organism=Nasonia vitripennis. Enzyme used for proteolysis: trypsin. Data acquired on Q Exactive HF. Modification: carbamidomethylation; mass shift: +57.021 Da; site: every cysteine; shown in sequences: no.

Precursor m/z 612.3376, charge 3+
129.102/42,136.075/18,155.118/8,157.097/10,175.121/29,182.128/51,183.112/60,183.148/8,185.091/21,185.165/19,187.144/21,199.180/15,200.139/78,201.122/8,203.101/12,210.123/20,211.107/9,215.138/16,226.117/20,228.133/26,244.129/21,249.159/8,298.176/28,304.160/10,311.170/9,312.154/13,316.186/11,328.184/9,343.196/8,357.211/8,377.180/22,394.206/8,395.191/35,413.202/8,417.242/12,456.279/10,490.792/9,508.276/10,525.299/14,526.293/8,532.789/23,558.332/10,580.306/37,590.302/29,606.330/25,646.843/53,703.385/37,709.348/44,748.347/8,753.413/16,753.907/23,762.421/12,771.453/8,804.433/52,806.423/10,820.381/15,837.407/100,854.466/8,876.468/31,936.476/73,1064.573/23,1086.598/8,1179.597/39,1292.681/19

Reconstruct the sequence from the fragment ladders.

Precursor at m/z 612.3376 and 3+, hence neutral mass 1833.991 Da.

y series, read from the C-terminus, starting from water plus a proton (19.018):
y1 175.121: +156.103 = R
y2 304.160: +129.039 = E
y3 417.242: +113.082 = L/I
y4 580.306: +163.064 = Y
y5 709.348: +129.042 = E
y6 837.407: +128.059 = Q
y7 936.476: +99.069 = V
y8 1064.573: +128.097 = K
y9 1179.597: +115.024 = D
y10 1292.681: +113.084 = L/I
Beyond the last y ion, up to the whole peptide (MH+): 542.32 = an unassigned stretch

These steps get as far as [542.32]LDKVQEYLER, leaving the gaps open. Any L could be I.

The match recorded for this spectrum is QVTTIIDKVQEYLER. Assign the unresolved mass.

542.32 Da is QVTTI, whose residues add up to 542.306.
Whole peptide: calculated 1833.984 Da, measured 1833.991.

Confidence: 99%
Fragment assignments: 837.407: y6; 200.139: a2; 936.476: y7; 183.112: int VT-H2O; 646.843: y10++; 804.433: y13++; 709.348: y5; 1179.597: y9; 580.306: y4; 703.385: y11++; 590.302: y9++; 175.121: y1; 298.176: int TTI-H2O; 228.133: b2; 606.330: precursor-H2O+++; 753.907: y12++; 1064.573: y8; 532.789: y8++; 185.091: int TT-H2O; 244.129: int DK; 187.144: int TI-CO; 210.123: b2-H2O; 1292.681: y10; 136.075: immonium Y; 753.413: b7-H2O; 215.138: int TI; 820.381: y6-NH3; 525.299: b5-H2O; 312.154: b3-NH3; 203.101: int TT; 417.242: y3; 316.186: int TTI; 456.279: int IDKV; 304.160: y2; 311.170: b3-H2O; 211.107: b2-NH3; 490.792: b9-H2O++; 201.122: int VT; 413.202: b4-NH3; 357.211: int IDK; 343.196: int DKV
Likely co-fragmented peptide: IVDYAADPLNGFNAVVR/3 at m/z 611.99, with 328.184: b3; 558.332: y5; 748.347: b7; 762.421: y7; 876.468: y8; 1086.598: y10